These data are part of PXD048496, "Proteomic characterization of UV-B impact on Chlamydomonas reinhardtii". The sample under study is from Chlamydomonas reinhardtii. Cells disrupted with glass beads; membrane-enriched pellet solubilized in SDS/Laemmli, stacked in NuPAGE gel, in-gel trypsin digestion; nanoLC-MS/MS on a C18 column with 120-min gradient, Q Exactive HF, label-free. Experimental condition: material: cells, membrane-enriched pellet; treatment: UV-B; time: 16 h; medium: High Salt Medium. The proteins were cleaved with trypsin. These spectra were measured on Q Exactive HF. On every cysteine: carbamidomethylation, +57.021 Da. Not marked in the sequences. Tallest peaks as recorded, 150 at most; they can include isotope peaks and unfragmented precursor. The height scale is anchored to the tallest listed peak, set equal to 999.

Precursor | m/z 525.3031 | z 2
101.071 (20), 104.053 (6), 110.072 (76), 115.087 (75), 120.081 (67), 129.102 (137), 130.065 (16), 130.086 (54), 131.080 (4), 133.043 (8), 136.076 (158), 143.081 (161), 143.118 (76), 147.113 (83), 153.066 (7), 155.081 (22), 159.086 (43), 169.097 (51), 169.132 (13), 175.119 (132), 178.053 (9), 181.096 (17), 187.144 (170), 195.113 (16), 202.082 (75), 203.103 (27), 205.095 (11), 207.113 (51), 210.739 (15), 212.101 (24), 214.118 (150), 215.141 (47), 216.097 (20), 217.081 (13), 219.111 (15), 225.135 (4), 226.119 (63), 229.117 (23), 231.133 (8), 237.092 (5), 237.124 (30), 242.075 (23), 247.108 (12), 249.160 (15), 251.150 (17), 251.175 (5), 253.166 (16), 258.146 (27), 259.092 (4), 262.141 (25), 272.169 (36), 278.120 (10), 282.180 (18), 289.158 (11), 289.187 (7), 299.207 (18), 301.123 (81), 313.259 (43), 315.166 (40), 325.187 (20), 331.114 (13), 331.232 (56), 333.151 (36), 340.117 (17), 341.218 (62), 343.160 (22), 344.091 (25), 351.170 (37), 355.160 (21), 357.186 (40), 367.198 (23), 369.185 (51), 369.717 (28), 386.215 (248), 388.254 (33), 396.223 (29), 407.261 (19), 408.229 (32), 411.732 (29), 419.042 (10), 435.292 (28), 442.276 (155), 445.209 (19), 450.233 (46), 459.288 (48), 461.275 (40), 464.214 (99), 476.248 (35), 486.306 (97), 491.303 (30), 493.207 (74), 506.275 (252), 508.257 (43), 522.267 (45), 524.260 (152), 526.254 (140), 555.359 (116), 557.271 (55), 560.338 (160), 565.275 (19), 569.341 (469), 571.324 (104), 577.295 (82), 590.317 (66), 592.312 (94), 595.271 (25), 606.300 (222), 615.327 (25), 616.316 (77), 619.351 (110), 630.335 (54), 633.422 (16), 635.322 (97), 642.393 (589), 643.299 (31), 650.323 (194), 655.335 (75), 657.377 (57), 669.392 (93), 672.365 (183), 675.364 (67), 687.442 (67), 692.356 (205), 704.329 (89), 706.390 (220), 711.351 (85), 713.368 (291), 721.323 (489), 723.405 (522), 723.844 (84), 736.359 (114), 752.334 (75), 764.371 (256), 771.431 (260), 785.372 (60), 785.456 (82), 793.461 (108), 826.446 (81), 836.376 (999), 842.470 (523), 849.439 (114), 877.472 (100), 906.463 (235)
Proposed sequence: AAALYTQAIK (prob. 0.90)
Chemical formula: C48H80N12O14; Error: -0.0 ppm; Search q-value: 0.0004; Protein match: Uncharacterized protein (CHLRE_02g106850v5, A8I3Y8); Position in protein: 23-32
Peak identities: 147.113 y1, 331.232 y3, 459.288 y4, 560.338 y5, 723.405 y6, 143.081 b2, 214.118 b3, 129.102 y1-H2O, 130.086 y1-NH3, 706.390 y6-NH3, 115.087 a2, 101.071 Q immonium, 136.076 Y immonium